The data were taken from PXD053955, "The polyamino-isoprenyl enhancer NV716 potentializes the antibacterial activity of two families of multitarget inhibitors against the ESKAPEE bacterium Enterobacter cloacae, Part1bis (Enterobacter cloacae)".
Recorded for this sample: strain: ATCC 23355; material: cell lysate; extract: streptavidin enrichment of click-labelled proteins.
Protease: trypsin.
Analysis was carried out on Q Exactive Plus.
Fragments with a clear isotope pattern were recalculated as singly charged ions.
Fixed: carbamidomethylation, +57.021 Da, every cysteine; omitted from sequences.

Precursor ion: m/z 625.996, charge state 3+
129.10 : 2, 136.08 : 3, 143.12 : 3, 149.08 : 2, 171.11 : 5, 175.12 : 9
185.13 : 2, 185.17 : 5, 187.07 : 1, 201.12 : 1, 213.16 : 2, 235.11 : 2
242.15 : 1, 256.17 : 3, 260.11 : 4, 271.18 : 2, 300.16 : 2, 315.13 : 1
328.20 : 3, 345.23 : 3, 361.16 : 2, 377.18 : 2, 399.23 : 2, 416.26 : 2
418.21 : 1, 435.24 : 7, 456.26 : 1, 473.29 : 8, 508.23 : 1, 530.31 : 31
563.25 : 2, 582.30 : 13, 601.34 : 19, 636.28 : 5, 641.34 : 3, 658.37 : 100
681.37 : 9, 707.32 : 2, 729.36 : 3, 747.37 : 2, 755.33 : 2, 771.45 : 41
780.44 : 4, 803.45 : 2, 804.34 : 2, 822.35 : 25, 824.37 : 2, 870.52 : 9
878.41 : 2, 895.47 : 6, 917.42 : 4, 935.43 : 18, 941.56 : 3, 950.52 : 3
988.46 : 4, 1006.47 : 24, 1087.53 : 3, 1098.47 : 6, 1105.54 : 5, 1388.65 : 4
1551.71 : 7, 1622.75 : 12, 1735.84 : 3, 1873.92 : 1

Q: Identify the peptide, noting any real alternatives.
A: MQTFQADLAVIGAGGAGLR (99%)

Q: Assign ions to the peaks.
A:
175.12 y1 +R
345.23 y3 +GL
416.26 y4 +A
473.29 y5 +G
530.31 y6 +G
601.34 y7 +A
658.37 y8 +G
771.45 y9 +I
870.52 y10 +V
941.56 y11 +A
260.11 b2 +MQ
361.16 b3 +T
508.23 b4 +F
636.28 b5 +Q
707.32 b6 +A
822.35 b7 +D
935.43 b8 +L
1006.47 b9 +A
1105.54 b10 +V
271.18 y2-NH3
328.20 y3-NH3
456.26 y5-NH3
641.34 y8-NH3
804.34 b7-H2O
917.42 b8-H2O
988.46 b9-H2O
1087.53 b10-H2O
143.12 int(AV-CO)
171.11 int(AV)
185.13 int(LA)
185.17 int(VI-CO)
187.07 int(AD)
213.16 int(VI)
242.15 int(IGA)
300.16 int(ADL)
315.13 int(QAD)
377.18 int(QTF)
399.23 int(DLAV)

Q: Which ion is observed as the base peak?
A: You are looking at y8 at m/z 658.37, which corresponds to the last 8 residues (GAGGAGLR), charge 1+.

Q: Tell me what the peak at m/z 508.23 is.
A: The annotation at m/z 508.23 is b4, which stands for the first 4 residues (MQTF), charge 1+.

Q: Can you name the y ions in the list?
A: y1, y3, y4, y5, y6, y7, y8, y9, y10 and y11.

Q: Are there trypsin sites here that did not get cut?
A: Missed cleavages: none.